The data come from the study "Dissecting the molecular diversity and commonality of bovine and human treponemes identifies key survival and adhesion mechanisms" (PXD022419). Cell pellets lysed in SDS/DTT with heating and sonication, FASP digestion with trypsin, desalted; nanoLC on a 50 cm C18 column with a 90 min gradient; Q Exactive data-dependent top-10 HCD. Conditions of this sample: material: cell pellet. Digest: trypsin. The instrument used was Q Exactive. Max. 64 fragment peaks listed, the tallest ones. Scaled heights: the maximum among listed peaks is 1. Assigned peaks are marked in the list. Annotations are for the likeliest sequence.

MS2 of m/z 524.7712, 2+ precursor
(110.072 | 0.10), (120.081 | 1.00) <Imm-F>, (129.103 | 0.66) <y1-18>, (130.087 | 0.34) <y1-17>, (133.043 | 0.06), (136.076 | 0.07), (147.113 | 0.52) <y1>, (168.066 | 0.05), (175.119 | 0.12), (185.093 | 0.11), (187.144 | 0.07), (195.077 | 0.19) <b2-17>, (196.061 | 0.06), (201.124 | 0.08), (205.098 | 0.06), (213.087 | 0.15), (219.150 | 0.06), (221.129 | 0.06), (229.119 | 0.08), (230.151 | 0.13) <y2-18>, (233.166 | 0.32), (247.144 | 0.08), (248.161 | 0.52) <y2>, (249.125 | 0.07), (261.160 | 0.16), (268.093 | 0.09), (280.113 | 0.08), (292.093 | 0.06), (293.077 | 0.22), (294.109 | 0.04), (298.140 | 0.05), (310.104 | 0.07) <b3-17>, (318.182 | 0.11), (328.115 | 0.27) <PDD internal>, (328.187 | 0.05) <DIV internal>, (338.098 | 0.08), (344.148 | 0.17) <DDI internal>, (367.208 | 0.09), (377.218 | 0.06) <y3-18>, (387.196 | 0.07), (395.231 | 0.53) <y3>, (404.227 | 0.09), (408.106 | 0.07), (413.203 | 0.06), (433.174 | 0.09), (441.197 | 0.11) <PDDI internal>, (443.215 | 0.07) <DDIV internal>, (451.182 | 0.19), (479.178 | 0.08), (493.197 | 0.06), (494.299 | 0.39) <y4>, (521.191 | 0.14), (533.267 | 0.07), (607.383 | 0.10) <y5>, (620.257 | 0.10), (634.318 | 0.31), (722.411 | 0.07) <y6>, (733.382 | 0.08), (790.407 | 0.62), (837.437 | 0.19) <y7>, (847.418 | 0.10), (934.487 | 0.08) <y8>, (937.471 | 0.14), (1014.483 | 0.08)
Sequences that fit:
1) NPDDIVFTK [secure]
Mods: none | Elemental formula: C47H73N11O16 | Monoisotopic mass: 1047.5237 Da | Precursor error: +4.0 ppm | Matched intensity: 53% | Bonds covered: 8 of 8 | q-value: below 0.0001 | Measured neutral mass: 1047.528 Da